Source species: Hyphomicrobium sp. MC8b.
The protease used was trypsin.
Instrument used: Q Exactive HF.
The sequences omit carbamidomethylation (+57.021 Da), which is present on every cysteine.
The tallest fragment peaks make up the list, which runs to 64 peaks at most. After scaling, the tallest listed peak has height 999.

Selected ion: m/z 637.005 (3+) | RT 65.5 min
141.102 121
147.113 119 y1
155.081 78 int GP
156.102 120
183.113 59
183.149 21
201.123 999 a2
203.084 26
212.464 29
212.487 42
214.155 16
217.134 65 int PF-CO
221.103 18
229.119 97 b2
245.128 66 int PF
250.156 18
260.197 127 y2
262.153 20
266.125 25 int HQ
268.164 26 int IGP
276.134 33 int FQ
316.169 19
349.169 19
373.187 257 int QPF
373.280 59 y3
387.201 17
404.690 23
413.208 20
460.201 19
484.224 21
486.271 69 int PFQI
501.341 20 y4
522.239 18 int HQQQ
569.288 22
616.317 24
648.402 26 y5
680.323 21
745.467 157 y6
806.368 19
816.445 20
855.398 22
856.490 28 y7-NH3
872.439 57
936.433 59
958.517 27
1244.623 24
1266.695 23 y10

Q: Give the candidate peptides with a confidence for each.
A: DIGPLM[Oxidation]HQQQPFQILK, firm

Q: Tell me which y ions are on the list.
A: y1, y2, y3, y4, y5, y6 and y10.